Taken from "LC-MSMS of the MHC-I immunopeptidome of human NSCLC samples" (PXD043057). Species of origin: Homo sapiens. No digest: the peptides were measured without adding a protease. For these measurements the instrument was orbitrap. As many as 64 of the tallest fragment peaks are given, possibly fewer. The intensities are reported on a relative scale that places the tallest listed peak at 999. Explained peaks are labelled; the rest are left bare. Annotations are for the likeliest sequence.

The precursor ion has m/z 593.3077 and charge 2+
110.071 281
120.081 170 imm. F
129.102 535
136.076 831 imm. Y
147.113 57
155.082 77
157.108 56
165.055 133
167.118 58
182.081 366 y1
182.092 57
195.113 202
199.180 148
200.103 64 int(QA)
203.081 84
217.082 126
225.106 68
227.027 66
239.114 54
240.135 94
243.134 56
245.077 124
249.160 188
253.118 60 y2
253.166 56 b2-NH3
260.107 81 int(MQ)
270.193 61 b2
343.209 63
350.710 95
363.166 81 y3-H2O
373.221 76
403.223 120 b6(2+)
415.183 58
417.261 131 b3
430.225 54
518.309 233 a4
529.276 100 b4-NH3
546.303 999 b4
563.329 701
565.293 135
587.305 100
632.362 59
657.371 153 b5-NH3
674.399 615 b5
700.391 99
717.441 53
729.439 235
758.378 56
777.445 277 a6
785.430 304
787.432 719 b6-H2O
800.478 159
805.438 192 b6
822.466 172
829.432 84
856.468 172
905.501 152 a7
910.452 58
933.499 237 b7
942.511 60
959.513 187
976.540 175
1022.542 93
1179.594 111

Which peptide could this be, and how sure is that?
- RLFEKMQAY (99%)
Looks chimeric with: DELELHQRF (2+, m/z 593.80): 245.08 -> b2, 587.31 -> y4, 700.39 -> y5, 829.43 -> y6, 942.51 -> y7